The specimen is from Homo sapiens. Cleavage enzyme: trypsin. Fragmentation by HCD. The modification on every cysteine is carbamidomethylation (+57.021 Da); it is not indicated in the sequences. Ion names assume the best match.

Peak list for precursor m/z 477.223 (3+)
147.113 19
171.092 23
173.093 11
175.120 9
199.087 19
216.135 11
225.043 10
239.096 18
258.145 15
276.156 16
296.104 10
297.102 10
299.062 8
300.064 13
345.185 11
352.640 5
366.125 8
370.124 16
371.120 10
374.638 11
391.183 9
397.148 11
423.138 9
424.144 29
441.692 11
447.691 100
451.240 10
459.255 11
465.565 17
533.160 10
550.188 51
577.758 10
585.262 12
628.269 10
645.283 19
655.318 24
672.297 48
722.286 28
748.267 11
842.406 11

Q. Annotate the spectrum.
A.
m/z 147.11: y(1) +K
m/z 276.16: y(2) +E
m/z 391.18: y(3) +D
m/z 585.26: y(5) +GH
m/z 672.30: y(6) +S
m/z 842.41: y(8) +GL
m/z 216.14: b(2) +SK
m/z 173.09: b(3)++ +E
m/z 645.28: b(6) +DQG
m/z 577.76: b(11)++
m/z 258.15: y(2)-H2O
m/z 397.15: int SGHD

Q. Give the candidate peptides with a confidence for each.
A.
1) SKEDQGLSGHDEK	0.99

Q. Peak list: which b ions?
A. b2, b3, b6 and b11.

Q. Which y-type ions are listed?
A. y1, y2, y3, y5, y6 and y8.

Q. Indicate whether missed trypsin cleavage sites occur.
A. 1; cleavage was missed after K2.

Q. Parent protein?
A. Polyadenylate-binding protein-interacting protein 2B (PAIP2B, Q9ULR5), residues 15 to 27.